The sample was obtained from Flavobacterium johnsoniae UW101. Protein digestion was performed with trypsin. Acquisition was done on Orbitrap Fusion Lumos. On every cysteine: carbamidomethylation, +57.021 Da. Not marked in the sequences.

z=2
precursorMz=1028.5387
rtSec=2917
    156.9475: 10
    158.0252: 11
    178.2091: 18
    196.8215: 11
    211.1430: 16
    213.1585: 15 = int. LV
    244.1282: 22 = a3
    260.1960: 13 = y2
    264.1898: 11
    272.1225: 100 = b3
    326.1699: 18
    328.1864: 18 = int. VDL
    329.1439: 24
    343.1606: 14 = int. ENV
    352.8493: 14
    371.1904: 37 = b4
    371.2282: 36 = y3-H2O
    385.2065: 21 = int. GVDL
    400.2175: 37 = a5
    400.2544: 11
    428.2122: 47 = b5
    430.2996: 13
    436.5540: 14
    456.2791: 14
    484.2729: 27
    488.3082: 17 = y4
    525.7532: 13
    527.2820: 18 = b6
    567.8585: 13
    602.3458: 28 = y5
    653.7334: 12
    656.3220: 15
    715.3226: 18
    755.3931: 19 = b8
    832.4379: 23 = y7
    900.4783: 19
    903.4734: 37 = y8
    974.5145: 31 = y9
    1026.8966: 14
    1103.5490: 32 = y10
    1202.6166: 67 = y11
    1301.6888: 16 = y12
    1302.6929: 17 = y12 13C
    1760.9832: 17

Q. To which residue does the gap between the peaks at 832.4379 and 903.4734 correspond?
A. The two peaks differ by 71.0355; this matches alanine (A), residue mass 71.0371.

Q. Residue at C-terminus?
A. Lysine, symbol K.

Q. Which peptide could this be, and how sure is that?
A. DGVVGVDLVVEAATENVELK - 99%